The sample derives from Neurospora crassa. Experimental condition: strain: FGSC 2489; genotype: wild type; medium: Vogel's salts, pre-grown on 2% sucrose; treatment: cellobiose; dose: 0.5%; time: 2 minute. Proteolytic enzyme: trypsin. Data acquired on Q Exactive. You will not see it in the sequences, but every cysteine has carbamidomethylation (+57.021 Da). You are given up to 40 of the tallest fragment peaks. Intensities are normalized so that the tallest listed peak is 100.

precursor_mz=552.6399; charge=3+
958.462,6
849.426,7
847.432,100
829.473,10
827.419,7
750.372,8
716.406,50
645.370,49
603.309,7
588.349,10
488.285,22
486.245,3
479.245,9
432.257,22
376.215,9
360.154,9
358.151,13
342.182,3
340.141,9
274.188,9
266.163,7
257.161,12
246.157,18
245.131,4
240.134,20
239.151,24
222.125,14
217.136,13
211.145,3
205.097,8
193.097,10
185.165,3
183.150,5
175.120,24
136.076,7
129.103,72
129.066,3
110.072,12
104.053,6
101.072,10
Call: GYHKPIMIAGGVGTVR (99%)
PTMs: none | Elemental formula: C74H122N22O19S | Calculated monoisotopic mass: 1654.8977 Da | Share of listed intensity explained: 46% | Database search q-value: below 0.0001 | Source protein: Phosphoribosylformylglycinamidine synthase (NCU08685, Q7S8V0) | Residues: 413-428 | Neutral mass: 1654.898 Da | Order not fixed by the main ion series: G1-H3, P5-M7, G13-T14
Labelled peaks: 175.12 y1, 274.19 y2, 432.26 y4, 266.16 y5++, 588.35 y6, 645.37 y7, 716.41 y8, 358.15 b3, 486.25 b4, 827.42 b7, 257.16 y2-NH3, 340.14 b3-H2O, 193.10 a2, 101.07 int AG-CO, 129.07 int AG, 183.15 int PI-CO, 211.15 int PI, 217.14 int IM-CO, 245.13 int IM, 342.18 int PIM, 104.05 imm(M), 110.07 imm(H), 136.08 imm(Y)